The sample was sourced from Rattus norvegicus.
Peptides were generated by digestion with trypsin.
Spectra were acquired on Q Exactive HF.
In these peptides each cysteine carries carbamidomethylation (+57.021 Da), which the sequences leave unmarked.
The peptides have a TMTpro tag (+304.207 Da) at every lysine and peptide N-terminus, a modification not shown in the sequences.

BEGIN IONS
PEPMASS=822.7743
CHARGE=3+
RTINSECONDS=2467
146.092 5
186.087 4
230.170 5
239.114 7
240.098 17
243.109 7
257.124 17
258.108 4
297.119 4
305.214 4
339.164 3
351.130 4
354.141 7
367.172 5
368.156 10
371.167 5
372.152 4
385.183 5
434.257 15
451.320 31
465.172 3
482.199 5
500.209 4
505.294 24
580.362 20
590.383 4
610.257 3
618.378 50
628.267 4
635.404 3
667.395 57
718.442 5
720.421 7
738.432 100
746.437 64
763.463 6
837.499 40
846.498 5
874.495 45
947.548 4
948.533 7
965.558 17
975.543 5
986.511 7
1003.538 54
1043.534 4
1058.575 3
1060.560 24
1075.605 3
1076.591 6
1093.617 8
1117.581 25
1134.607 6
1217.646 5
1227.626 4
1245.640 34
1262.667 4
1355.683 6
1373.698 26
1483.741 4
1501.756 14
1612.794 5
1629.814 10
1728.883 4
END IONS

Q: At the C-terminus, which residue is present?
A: K = lysine.

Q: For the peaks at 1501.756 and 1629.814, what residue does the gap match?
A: Measured gap 128.058 versus residue mass 128.059: a match to glutamine (Q).

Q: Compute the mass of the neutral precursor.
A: Neutral mass: 2465.301 Da; formula: (m/z − 1.00728) × 3.

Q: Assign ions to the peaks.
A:
- 738.432: y4
- 746.437: b4
- 667.395: y3
- 1003.538: b6
- 618.378: b3
- 874.495: b5
- 837.499: y5
- 1245.640: b9
- 451.320: y1
- 1373.698: b10
- 1117.581: b8
- 1060.560: b7
- 505.294: b2
- 580.362: y2
- 965.558: y6
- 257.124: int. QQ
- 240.098: int. QE-H2O
- 434.257: b1
- 1501.756: b11
- 1629.814: b12
- 1093.617: y7
- 948.533: y6-NH3
- 720.421: y4-H2O
- 243.109: int. GGQ
- 986.511: b6-NH3
- 1355.683: b10-H2O
- 1076.591: y7-NH3
- 718.442: a4
- 1217.646: a9
- 385.183: int. QQQ
- 846.498: a5
- 371.167: int. GGQQ
- 975.543: a6
- 1612.794: b12-NH3
- 590.383: a3
- 186.087: int. GQ
- 1483.741: b11-H2O
- 1043.534: b7-NH3
- 305.214: cleaved tag
- 947.548: y6-H2O
- 1227.626: b9-H2O
- 372.152: int. QEGG
- 258.108: int. QE
- 1728.883: b13
- 1075.605: y7-H2O

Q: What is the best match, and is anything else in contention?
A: EALQQEGGQQQQVASEK (confidence 0.99)

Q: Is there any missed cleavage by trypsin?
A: There are none.